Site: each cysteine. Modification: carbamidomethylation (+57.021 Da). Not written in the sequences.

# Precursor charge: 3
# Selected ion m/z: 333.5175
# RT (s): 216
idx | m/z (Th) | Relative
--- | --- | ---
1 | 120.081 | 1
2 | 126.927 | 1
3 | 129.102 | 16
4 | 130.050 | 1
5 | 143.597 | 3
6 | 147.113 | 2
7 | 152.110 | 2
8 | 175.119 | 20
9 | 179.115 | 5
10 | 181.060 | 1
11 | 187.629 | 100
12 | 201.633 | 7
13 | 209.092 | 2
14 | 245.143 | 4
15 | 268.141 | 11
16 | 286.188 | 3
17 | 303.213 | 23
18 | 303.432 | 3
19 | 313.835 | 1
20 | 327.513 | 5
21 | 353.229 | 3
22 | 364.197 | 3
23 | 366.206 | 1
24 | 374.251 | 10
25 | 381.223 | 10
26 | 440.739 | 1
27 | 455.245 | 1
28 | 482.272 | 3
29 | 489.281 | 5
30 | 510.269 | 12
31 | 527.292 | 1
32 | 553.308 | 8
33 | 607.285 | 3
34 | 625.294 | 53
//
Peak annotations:
175.119	y1+ +R
303.213	y2+ +K
152.110	y2++
374.251	y3+ +A
187.629	y3++
489.281	y4+ +D
245.143	y4++
366.206	y6++ +LE
268.141	b2+ +[Gln->pyro-Glu]-QR
381.223	b3+ +L
510.269	b4+ +E
625.294	b5+ +D
286.188	y2-NH3+
143.597	y2-NH3++
179.115	y3-NH3++
364.197	b3-NH3+
607.285	b5-H2O+
353.229	a3+
482.272	a4+
327.513	precursor-H2O+++
Match: [Gln->pyro-Glu]-QRLEDAKR 99%
Mods: cyclisation to pyroglutamate on the N-terminus
Formula: C41H71N15O14
Monoisotopic mass: 997.5305 Da
Mass error: +0.2 ppm
Matched intensity: 86%
Organism: Stylophora pistillata
Observed mass: 997.531 Da

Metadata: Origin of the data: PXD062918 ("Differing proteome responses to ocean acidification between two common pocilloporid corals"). In terms of species, the sample is from Stylophora pistillata. Experimental condition: material: whole body tissue; treatment: seawater pCO2 ~940 ppm; time: 62 days; medium: seawater at 28 C; method: Q Exactive HF, label-free. Enzyme used for proteolysis: trypsin. Fragmentation was done with HCD.